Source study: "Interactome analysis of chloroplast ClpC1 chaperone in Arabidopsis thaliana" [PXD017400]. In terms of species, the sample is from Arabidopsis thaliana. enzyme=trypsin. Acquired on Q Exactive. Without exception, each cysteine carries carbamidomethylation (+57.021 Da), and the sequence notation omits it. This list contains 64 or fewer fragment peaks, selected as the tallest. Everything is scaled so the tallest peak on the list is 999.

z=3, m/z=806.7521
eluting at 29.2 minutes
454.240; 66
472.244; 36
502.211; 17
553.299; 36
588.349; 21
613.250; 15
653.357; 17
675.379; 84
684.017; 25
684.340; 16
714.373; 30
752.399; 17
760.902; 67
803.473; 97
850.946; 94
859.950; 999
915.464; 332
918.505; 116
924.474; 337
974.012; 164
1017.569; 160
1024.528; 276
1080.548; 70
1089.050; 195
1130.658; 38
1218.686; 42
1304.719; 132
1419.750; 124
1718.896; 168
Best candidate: AAVETVEPTTDSSIVDKSVNSIR, 0.99
Modified residues: none
Elemental formula: C101H172N28O40
Error: +2.4 ppm
Explained intensity: 94%
Neutral mass: 2417.234 Da
Order taken from the database: A1-V3, P8-T9, V19-R23
Explained peaks:
454.240; 66 [n/a]
472.244; 36 [b5]
502.211; 17 [n/a]
553.299; 36 [b6-H2O]
588.349; 21 [y5]
613.250; 15 [n/a]
653.357; 17 [n/a]
675.379; 84 [y6]
684.017; 25 [n/a]
684.340; 16 [n/a]
714.373; 30 [n/a]
752.399; 17 [y14-NH3^2]
760.902; 67 [y14^2]
803.473; 97 [y7]
850.946; 94 [y16-H2O^2]
859.950; 999 [y16^2]
915.464; 332 [y17-H2O^2]
918.505; 116 [y8]
924.474; 337 [y17^2]
974.012; 164 [y18^2]
1017.569; 160 [y9]
1024.528; 276 [y19^2]
1080.548; 70 [y20-NH3^2]
1089.050; 195 [y20^2]
1130.658; 38 [y10]
1218.686; 42 [n/a]
1304.719; 132 [y12]
1419.750; 124 [y13]
1718.896; 168 [y16]